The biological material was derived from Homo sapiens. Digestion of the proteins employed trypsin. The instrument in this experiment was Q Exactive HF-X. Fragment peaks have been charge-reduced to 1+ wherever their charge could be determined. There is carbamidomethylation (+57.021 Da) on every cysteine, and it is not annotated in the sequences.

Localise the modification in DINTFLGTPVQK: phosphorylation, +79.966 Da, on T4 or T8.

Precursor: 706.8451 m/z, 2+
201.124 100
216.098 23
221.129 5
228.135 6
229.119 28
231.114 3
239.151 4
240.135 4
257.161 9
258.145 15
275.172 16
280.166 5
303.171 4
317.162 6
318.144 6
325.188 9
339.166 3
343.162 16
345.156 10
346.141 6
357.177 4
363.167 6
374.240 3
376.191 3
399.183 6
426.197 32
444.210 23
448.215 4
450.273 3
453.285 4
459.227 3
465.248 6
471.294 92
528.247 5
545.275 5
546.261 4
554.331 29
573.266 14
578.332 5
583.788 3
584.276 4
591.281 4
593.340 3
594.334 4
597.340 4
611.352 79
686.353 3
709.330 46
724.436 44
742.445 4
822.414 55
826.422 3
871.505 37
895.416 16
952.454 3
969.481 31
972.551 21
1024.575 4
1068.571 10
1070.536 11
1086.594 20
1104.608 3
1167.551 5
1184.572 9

There is a fit between y6 at 709.330, y7 at 822.414 and y8 at 969.481 and T8, and none between y6 at 709.330, y7 at 822.414 and y8 at 969.481 and T4. The modification is assigned to T8: DINTFLGT[+79.9663]PVQK.

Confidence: 0.99
Ions assigned:
y2: 275.17
y3: 374.24
y4: 471.29
y6: 709.33
y7: 822.41
y8: 969.48
y9: 1070.54
y10: 1184.57
b2: 229.12
b3: 343.16
b4: 444.21
b5: 591.28
y2-H2O: 257.16
y2-NH3: 258.15
y4-H2O: 453.29
y5-H3PO4: 554.33
y6-H3PO4: 611.35
y7-H3PO4: 724.44
y8-H3PO4: 871.51
y8-NH3: 952.45
y9-H3PO4: 972.55
y10-H3PO4: 1086.59
y10-NH3: 1167.55
y10-H2O^2: 583.79
y10-NH3^2: 584.28
b4-H2O: 426.20
b5-H2O: 573.27
b6-H2O: 686.35
a2: 201.12
int NT: 216.10
int IN: 228.14
int PVQ: 325.19
int NTF-H2O: 345.16
int NTF: 363.17